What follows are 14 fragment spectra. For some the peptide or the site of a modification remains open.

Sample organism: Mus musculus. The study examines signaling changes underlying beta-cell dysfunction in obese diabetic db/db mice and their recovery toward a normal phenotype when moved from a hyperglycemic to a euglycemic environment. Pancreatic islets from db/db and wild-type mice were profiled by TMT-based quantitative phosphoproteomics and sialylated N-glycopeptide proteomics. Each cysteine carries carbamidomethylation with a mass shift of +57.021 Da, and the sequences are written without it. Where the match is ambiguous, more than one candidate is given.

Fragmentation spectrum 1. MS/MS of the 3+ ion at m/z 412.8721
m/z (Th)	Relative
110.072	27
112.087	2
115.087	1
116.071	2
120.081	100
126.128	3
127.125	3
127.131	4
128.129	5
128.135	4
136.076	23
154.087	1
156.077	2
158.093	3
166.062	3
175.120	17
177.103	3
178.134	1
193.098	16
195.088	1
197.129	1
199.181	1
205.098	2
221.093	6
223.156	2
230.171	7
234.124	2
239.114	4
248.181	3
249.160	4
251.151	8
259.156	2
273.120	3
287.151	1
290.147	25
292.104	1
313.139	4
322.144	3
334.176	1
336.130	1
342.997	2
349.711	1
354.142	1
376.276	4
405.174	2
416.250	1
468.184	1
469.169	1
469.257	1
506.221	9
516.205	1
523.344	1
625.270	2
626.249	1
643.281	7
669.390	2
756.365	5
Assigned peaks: 110.07 (immonium H), 112.09 (immonium R-NH3), 120.08 (immonium F), 136.08 (immonium Y), 158.09 (y(1)-NH3), 175.12 (y(1)), 177.10 (a(2)), 193.10 (GY-CO internal), 205.10 (b(2)), 221.09 (GY internal), 223.16 (LH-CO internal), 239.11 (HT internal), 251.15 (LH internal), 273.12 (y(2)-NH3), 290.15 (y(2)), 313.14 (y(5)-H2O++), 322.14 (y(5)++), 334.18 (GYI internal), 336.13 (HTD-H2O internal), 354.14 (HTD internal), 405.17 (y(3)), 469.17 (HTDN(+0.98) internal), 506.22 (y(4)), 625.27 (y(5)-H2O), 626.25 (y(5)-NH3), 643.28 (y(5)), 756.37 (y(6))
Sequence: FGYILHTDN(+0.98)R
P(correct): 99%

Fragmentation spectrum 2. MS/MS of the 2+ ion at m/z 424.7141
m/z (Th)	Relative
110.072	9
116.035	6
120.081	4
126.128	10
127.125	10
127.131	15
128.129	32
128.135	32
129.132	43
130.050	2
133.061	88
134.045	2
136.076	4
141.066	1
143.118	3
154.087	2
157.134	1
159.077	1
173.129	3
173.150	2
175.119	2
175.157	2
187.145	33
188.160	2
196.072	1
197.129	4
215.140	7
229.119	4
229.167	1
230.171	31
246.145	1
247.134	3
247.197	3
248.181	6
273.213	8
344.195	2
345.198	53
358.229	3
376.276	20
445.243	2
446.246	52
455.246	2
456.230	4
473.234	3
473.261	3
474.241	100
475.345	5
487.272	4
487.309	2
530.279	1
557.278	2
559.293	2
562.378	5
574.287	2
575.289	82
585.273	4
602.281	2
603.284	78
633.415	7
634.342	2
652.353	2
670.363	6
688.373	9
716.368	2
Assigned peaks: no ion series assigned
Sequence: unassigned

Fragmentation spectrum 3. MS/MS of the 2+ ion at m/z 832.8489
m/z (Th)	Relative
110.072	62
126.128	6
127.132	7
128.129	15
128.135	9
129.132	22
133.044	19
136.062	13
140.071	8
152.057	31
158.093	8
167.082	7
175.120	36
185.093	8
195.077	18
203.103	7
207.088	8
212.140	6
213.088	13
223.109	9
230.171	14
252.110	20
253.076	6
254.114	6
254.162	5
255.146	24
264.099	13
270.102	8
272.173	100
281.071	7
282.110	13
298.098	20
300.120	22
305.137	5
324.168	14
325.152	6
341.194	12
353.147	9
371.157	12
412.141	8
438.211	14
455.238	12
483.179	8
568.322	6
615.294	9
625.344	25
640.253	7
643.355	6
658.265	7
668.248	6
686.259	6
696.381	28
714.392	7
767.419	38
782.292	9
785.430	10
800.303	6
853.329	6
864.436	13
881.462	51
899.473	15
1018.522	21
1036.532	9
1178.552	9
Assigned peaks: 110.07 (immonium H), 133.04 (immonium C(cam)), 158.09 (y(1)-NH3), 175.12 (y(1)), 203.10 (a(2)), 213.09 (b(2)-H2O), 252.11 (HN internal), 254.16 (y(2)-H2O), 255.15 (y(2)-NH3), 270.10 (CH-CO internal), 272.17 (y(2)), 298.10 (CH internal), 300.12 (b(3)-H2O), 341.19 (y(3)-H3PO4), 371.16 (b(4)-H2O), 412.14 (CHN internal), 455.24 (y(4)-H3PO4), 483.18 (ACHN internal), 568.32 (y(5)-H3PO4), 625.34 (y(6)-H3PO4), 658.27 (a(6)), 668.25 (b(6)-H2O), 686.26 (b(6)), 696.38 (y(7)-H3PO4), 767.42 (y(8)-H3PO4), 782.29 (b(7)-H2O), 800.30 (b(7)), 853.33 (b(8)-H2O), 881.46 (y(9)-H3PO4), 1018.52 (y(10)-H3PO4), 1178.55 (y(11)-H3PO4)
Sequence: ETSACHNAAGLNS(+79.97)PR
P(correct): 99%

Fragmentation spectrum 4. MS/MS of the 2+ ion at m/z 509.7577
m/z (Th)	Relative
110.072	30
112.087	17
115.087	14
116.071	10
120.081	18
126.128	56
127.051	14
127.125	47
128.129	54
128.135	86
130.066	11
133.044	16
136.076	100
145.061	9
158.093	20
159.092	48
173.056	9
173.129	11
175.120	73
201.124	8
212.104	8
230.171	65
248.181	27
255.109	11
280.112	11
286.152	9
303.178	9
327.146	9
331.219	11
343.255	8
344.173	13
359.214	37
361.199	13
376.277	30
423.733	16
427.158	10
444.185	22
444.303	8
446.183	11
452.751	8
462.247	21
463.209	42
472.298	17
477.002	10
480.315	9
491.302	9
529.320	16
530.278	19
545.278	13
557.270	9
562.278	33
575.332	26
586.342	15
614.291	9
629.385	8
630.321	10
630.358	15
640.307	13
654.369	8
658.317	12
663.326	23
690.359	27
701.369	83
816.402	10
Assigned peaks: 112.09 (immonium R-NH3), 145.06 (a(2)), 158.09 (y(1)-NH3), 159.09 (immonium W), 173.06 (b(2)), 175.12 (y(1)), 344.17 (y(2)-NH3), 361.20 (y(2)), 423.73 (y(6)++), 427.16 (b(4)-NH3), 444.19 (b(4)), 462.25 (y(3)), 557.27 (b(5)), 575.33 (y(4)), 630.32 (a(6)), 640.31 (b(6)-H2O), 658.32 (b(6)), 690.36 (y(5))
Sequence: GDRN(+0.98)LTWR
P(correct): 99%

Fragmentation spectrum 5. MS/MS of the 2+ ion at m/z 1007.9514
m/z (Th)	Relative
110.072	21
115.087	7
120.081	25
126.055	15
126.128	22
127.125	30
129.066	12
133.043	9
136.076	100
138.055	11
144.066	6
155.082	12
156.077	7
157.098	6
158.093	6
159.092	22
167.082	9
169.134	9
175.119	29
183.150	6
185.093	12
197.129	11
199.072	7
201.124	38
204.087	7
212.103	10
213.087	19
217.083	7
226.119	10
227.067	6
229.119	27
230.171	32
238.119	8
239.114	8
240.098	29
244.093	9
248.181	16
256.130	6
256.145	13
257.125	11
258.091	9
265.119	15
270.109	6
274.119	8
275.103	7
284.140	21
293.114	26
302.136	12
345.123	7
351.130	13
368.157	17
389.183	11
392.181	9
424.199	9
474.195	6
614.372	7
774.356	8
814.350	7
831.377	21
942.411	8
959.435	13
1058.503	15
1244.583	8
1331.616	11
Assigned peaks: 136.08 (immonium Y), 158.09 (y(1)-NH3), 159.09 (immonium W), 175.12 (y(1)), 201.12 (a(2)), 229.12 (b(2)), 392.18 (b(3)), 474.20 (y(4)-NH3), 774.36 (y(6)), 814.35 (y(7)-NH3), 831.38 (y(7)), 942.41 (y(8)-NH3), 959.44 (y(8)), 1058.50 (y(9)), 1244.58 (y(10)), 1331.62 (y(11))
Sequence: DLYEYSWVQGPWNSN(+0.98)R
P(correct): 80%
Also possible: DLYEYSWVQGPWN(+0.98)SNR, 20%
Too few site-determining ions to place the modification firmly.

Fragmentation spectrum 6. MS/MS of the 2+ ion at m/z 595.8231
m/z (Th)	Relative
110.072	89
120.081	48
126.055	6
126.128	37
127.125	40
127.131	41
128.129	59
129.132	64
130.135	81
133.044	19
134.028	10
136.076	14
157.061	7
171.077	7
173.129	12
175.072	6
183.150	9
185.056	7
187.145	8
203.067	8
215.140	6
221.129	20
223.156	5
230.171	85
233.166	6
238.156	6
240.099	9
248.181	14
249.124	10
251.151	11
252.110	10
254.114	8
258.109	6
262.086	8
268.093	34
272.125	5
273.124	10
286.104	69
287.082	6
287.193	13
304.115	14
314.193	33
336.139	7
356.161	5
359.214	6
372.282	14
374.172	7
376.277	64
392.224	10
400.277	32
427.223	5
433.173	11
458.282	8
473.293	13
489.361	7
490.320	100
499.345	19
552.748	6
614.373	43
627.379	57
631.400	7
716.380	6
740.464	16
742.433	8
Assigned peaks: no ion series assigned
Sequence: none found

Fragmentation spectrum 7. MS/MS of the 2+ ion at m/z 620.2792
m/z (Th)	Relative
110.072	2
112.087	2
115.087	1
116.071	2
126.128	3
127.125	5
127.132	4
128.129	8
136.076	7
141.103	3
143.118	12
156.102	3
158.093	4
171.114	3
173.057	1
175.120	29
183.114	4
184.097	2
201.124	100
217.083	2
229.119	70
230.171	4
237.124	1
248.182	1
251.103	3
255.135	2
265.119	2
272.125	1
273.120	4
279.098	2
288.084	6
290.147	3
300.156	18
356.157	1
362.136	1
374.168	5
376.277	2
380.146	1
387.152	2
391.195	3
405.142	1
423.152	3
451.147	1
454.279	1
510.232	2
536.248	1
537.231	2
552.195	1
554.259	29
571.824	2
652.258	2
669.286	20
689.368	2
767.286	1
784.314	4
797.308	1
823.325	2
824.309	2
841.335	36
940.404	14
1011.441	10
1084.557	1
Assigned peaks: 112.09 (immonium R-NH3), 136.08 (immonium Y), 143.12 (AV-CO internal), 158.09 (y(1)-NH3), 171.11 (AV internal), 173.06 (GD internal), 175.12 (y(1)), 201.12 (a(2)), 217.08 (TN(+0.98) internal), 229.12 (b(2)), 237.12 (YT-CO internal), 251.10 (DY-CO internal), 265.12 (YT internal), 272.13 (VGD internal), 273.12 (y(2)-NH3), 279.10 (DY internal), 288.08 (GDD internal), 290.15 (y(2)), 300.16 (b(3)), 362.14 (DYT-H2O internal), 374.17 (y(3)-NH3), 380.15 (DYT internal), 387.15 (VGDD internal), 391.20 (y(3)), 451.15 (GDDY internal), 536.25 (y(4)-H2O), 537.23 (y(4)-NH3), 554.26 (y(4)), 652.26 (y(5)-NH3), 669.29 (y(5)), 767.29 (y(6)-NH3), 784.31 (y(6)), 823.33 (y(7)-H2O), 824.31 (y(7)-NH3), 841.34 (y(7)), 940.40 (y(8)), 1011.44 (y(9))
Sequence: DLAVGDDYTN(+0.98)R
P(correct): 99%

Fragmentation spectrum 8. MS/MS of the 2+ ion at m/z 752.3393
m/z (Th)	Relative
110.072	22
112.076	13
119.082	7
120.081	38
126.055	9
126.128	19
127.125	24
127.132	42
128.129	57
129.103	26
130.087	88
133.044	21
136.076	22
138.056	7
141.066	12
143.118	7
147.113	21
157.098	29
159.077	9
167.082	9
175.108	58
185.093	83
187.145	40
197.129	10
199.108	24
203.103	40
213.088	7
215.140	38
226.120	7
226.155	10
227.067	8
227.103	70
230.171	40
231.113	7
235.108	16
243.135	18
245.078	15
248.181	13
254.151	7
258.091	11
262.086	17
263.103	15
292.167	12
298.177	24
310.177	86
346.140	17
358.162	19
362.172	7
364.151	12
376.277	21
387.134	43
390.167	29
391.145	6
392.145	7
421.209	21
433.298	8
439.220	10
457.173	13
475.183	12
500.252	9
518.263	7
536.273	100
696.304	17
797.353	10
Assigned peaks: 120.08 (immonium F), 129.10 (y(1)-H2O), 130.09 (y(1)-NH3), 133.04 (immonium C(cam)), 136.08 (immonium Y), 147.11 (y(1)), 175.11 (a(2)), 185.09 (b(2)-H2O), 187.15 (TL-CO internal), 197.13 (TL-H2O internal), 199.11 (PE-CO internal), 203.10 (b(2)), 215.14 (TL internal), 227.07 (EN(+0.98)-H2O internal), 227.10 (PE internal), 235.11 (N(+0.98)F-CO internal), 243.14 (LE internal), 245.08 (EN(+0.98) internal), 258.09 (CP internal), 262.09 (TC internal), 263.10 (N(+0.98)F internal), 292.17 (y(2)-H2O), 298.18 (b(3)-H2O), 310.18 (y(2)), 346.14 (N(+0.98)FT-H2O internal), 358.16 (LEN(+0.98) internal), 364.15 (N(+0.98)FT internal), 387.13 (CPE internal), 390.17 (PEY internal), 392.15 (EN(+0.98)F internal), 421.21 (y(3)-H2O), 439.22 (y(3)), 518.26 (y(4)-H2O), 536.27 (y(4)), 696.30 (y(5)), 797.35 (y(6))
Sequence: TTLEN(+0.98)FTCPEYK
P(correct): 99%

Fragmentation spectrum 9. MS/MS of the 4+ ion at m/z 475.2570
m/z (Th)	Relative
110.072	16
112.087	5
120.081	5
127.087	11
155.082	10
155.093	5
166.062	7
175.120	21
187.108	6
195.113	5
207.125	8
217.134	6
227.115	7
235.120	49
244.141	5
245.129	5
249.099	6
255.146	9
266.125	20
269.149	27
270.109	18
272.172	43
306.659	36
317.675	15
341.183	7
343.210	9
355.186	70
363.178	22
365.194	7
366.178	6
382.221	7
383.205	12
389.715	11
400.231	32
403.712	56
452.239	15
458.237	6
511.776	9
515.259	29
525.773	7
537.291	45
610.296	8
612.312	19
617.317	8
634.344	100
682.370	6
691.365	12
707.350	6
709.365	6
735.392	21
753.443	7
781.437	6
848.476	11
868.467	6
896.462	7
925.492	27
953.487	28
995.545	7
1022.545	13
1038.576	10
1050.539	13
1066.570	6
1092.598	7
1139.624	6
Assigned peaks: 110.07 (immonium H), 112.09 (immonium R-NH3), 120.08 (immonium F), 127.09 (a(2)), 155.08 (b(2)), 175.12 (y(1)), 187.11 (VS internal), 195.11 (PP internal), 207.13 (PH-CO internal), 217.13 (PF-CO internal), 235.12 (PH internal), 244.14 (SR internal), 245.13 (PF internal), 255.15 (y(2)-NH3), 266.13 (HQ internal), 269.15 (y(4)++), 270.11 (b(3)), 272.17 (y(2)), 306.66 (b(6)++), 317.68 (y(5)++), 343.21 (VSR internal), 355.19 (b(7)++), 363.18 (PHQ internal), 382.22 (y(3)-H2O), 383.21 (y(3)-NH3), 400.23 (y(3)), 403.71 (b(8)++), 452.24 (b(9)++), 458.24 (N(+0.98)VSR internal), 525.77 (b(10)++), 537.29 (y(4)), 612.31 (b(6)), 617.32 (y(5)-NH3), 634.34 (y(5)), 709.37 (b(7)), 735.39 (y(6)), 848.48 (y(7)), 995.55 (y(8)), 1022.55 (a(10)), 1050.54 (b(10)), 1092.60 (y(9))
Sequence: PGN(+0.98)VSRPPPFLTPHQPR
P(correct): 99%

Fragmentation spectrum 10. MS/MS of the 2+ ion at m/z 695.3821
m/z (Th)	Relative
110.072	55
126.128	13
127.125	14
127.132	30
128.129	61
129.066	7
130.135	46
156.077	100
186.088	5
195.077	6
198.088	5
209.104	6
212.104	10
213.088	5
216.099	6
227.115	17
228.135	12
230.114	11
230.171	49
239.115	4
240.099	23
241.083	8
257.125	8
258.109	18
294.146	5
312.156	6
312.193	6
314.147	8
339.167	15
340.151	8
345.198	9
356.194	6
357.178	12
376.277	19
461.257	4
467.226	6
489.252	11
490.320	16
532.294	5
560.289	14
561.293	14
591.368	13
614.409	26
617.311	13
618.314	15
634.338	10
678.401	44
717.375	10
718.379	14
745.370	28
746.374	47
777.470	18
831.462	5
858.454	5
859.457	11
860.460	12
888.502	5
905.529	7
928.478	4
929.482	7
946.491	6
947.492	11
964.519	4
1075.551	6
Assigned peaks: no ion series assigned
Sequence: no reliable match

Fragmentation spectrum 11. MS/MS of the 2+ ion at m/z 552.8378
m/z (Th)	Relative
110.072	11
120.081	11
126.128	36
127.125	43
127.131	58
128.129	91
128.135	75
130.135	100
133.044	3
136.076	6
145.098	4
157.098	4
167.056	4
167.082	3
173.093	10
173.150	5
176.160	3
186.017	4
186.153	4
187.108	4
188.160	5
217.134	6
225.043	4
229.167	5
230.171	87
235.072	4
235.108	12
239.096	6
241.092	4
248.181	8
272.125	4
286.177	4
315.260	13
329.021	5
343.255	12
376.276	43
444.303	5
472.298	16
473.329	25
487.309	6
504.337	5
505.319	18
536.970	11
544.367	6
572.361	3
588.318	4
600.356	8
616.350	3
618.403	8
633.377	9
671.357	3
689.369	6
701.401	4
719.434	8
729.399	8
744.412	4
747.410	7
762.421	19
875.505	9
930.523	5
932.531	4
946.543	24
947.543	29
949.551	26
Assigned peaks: no ion series assigned
Sequence: none found

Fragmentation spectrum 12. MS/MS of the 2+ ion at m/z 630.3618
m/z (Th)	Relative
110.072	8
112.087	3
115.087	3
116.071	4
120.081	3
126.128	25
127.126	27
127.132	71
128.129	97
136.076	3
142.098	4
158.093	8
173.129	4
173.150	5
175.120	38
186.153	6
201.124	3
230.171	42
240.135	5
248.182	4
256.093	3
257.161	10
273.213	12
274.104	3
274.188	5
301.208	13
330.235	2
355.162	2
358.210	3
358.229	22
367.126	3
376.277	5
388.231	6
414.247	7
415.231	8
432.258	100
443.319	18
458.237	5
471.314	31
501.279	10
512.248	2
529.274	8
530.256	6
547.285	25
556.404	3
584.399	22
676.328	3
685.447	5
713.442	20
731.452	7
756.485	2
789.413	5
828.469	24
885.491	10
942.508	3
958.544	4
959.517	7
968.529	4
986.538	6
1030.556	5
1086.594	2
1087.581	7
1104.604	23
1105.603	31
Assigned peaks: 112.09 (immonium R-NH3), 120.08 (immonium F), 158.09 (y(1)-NH3), 175.12 (y(1)), 358.21 (b(3)), 414.25 (y(3)-H2O), 415.23 (y(3)-NH3), 432.26 (y(3)), 471.31 (b(4)), 529.27 (y(4)-H2O), 530.26 (y(4)-NH3), 547.29 (y(4)), 584.40 (b(5)), 676.33 (y(5)), 713.44 (b(6)), 789.41 (y(6)), 828.47 (b(7)), 885.49 (y(7)-NH3)
Sequence: FPLLLQ(+0.98)DQ(+0.98)KR
P(correct): 85%
Also possible: FPLLLQDQ(+0.98)KR as its M+1 isotope, 5%
A deamidated peptide is hard to tell from a heavier isotope of the unmodified one.

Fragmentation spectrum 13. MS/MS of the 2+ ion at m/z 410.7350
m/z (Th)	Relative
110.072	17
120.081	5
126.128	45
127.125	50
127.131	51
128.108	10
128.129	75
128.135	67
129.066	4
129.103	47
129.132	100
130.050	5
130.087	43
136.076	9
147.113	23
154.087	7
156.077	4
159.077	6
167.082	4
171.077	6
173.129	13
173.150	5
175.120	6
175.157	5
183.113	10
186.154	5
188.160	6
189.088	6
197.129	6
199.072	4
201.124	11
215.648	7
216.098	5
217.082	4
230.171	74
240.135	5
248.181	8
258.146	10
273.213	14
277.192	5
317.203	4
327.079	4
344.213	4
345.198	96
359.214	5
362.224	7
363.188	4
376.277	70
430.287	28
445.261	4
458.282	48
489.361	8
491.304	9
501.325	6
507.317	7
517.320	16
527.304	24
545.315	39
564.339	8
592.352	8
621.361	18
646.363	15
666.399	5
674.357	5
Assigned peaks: 129.10 (y(1)-H2O), 130.09 (y(1)-NH3), 147.11 (y(1)), 230.17 (a(2)), 258.15 (y(2)-H2O), 317.20 (a(3)), 345.20 (b(3)), 363.19 (y(3)), 430.29 (a(4)), 458.28 (b(4)), 517.32 (a(5)), 527.30 (b(5)-H2O), 545.32 (b(5)), 646.36 (a(6)), 674.36 (b(6))
Sequence: TRSLSQ(+0.98)K
P(correct): 65%
Also possible: TRSLSQK as its M+1 isotope, 25%
A deamidated peptide is hard to tell from a heavier isotope of the unmodified one.

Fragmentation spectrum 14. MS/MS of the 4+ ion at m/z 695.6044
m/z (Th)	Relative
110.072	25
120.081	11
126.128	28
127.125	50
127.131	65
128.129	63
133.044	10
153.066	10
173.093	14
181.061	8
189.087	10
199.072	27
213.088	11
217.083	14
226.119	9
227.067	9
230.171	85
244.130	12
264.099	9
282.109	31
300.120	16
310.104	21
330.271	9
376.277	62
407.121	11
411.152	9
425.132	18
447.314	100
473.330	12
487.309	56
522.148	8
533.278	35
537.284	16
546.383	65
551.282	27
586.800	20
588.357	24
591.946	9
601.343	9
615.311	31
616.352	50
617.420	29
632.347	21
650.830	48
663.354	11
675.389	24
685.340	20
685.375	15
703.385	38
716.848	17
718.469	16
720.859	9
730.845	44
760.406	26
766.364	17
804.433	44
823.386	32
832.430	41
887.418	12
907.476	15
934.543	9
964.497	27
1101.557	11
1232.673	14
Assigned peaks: no ion series assigned
Sequence: unassigned